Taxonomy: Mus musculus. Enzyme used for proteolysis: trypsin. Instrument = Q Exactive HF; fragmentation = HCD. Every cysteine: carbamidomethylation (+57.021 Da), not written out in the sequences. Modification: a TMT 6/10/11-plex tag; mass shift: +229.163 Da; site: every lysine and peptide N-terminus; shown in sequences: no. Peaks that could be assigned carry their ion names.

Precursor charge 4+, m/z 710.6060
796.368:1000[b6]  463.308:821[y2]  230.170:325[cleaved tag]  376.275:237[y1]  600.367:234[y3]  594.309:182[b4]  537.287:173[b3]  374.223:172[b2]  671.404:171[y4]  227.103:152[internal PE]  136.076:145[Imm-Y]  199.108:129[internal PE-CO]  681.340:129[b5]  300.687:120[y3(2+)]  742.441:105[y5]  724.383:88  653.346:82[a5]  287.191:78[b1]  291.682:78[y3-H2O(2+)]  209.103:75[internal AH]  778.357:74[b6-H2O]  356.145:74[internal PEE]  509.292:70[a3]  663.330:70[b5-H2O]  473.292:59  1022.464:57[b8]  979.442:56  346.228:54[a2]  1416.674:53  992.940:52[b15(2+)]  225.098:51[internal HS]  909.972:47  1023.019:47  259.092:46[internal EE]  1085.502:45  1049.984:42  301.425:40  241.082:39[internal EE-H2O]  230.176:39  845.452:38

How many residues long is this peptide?
Length: 21 residues.

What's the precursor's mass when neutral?
2838.395 Da, obtained as 4 × (m/z − 1.00728).

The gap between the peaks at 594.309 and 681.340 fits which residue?
Here the gap is 87.031, a match for serine (S) with its residue mass of 87.032.

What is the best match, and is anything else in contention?
GSYGSDPEEEEYRQQLAAHSK
Match confidence: secure, 99%

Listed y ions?
y1, y2, y3, y4 and y5.

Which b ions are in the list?
b1, b2, b3, b4, b5, b6, b8 and b15.